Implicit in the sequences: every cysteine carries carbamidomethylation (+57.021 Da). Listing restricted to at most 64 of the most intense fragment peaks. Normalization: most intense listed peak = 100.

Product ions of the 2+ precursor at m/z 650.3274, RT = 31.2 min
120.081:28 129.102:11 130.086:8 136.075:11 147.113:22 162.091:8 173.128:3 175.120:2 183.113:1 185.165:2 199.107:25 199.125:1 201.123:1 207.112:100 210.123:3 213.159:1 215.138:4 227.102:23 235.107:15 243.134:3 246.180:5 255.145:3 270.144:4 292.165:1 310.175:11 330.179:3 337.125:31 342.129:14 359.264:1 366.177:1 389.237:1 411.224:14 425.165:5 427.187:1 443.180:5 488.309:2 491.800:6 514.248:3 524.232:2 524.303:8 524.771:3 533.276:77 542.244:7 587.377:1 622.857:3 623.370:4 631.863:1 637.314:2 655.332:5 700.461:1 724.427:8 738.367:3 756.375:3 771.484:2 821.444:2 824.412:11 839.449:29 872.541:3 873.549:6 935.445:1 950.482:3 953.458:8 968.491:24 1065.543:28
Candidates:
1. SFPEDTVITYK (99%)
PTMs: none
Calculated mass: 1298.6394 Da
From protein: Complement decay-accelerating factor (CD55, P08174)
Location: 54-64
Taxon: Homo sapiens
Order taken from the database: S1-F2
Marked peaks: 120.081 is imm F | 129.102 is y1-H2O | 130.086 is y1-NH3 | 136.075 is imm Y | 147.113 is y1 | 173.128 is TV-CO internal | 183.113 is TV-H2O internal | 185.165 is VI-CO internal | 199.107 is PE-CO internal | 201.123 is TV internal | 207.112 is a2 | 213.159 is VI internal | 215.138 is IT internal | 227.102 is PE internal | 235.107 is b2 | 292.165 is y2-H2O | 310.175 is y2 | 342.129 is PED internal | 411.224 is y3 | 443.180 is PEDT internal | 524.303 is y4 | 533.276 is y9 2+ | 542.244 is PEDTV internal | 623.370 is y5 | 655.332 is PEDTVI internal | 724.427 is y6 | 821.444 is y7-H2O | 839.449 is y7 | 950.482 is y8-H2O | 968.491 is y8 | 1065.543 is y9

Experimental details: organism=Homo sapiens. Fragmented using HCD.